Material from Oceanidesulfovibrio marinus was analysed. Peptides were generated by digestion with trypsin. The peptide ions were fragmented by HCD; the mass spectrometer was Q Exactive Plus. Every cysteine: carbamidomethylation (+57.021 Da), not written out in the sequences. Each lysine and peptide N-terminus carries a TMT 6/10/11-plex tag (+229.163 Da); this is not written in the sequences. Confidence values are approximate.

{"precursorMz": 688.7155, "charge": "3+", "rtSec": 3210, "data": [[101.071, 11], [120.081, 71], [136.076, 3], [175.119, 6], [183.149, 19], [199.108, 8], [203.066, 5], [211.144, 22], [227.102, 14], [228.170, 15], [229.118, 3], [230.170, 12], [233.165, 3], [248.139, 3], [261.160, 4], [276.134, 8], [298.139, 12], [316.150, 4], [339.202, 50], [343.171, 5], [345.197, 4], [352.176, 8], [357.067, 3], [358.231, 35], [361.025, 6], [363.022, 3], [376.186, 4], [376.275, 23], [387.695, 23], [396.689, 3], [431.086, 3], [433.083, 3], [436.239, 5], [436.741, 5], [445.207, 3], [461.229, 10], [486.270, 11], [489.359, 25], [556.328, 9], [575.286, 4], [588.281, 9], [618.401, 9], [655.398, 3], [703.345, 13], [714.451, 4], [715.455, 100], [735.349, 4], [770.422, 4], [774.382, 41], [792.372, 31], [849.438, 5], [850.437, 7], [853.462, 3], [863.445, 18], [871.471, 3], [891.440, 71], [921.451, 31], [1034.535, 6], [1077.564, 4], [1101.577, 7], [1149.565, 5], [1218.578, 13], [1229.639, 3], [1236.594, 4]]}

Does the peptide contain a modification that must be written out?
No.

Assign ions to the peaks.
376.275 y1+; 489.359 y2+; 618.401 y3+; 715.455 y4+; 358.231 y4++; 345.197 b1+; 575.286 b3+; 703.345 b4+; 774.382 b5+; 921.451 b6+; 1034.535 b7+; 1149.565 b8+; 1236.594 b9+; 1218.578 b9-H2O+; 183.149 internal-LP-CO; 199.108 internal-PE-CO; 203.066 internal-DS; 211.144 internal-LP; 227.102 internal-PE; 229.118 internal-LD; 233.165 internal-FL-CO; 261.160 internal-FL; 298.139 internal-LDS-H2O; 316.150 internal-LDS; 376.186 internal-FLD; 101.071 immonium Q; 120.081 immonium F; 230.170 intact tag

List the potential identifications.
{"DETQAFLDSLPELK": "99%"}

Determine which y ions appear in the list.
y1, y2, y3 and y4.

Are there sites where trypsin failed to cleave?
No.

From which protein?
YkgJ family cysteine cluster protein (DQK91_19445, A0A6P1ZCM5), residues 5 to 18.